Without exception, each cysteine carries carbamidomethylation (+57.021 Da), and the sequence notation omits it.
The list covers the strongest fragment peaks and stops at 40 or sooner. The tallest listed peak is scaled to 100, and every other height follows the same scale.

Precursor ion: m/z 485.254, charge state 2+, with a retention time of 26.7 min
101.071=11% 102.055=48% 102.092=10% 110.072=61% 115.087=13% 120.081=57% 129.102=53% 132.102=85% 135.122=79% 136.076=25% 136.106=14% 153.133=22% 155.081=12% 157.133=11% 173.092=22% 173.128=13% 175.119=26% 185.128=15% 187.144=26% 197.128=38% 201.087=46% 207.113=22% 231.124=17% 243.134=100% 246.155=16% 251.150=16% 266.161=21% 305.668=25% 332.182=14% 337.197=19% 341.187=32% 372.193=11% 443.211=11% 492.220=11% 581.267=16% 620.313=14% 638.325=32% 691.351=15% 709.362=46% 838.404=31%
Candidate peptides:
- KHADSVAEL (0.98)
Chemical formula: C41H68N12O15
Calculated monoisotopic mass: 968.4927 Da
Explained intensity: 42%
Cleavage: one end was not made by the enzyme
Order not fixed by the main ion series: K1-H2, D4-V6
Peak annotations:
102.055,imm. E
110.072,imm. H
132.102,y1
243.134,y2-18
266.161,b2
332.182,y3
337.197,b3
620.313,b6-18
638.325,b6
691.351,b7-18
709.362,b7
838.404,b8

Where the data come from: The sample was taken from Mus musculus. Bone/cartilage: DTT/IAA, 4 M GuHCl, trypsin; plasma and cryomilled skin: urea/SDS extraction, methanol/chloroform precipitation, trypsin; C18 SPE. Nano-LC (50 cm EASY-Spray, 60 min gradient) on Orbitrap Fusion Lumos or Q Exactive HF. The sample: treatment: pulsed SILAC heavy lysine diet. The proteins underwent trypsin digestion. The experiment used HCD for fragmentation.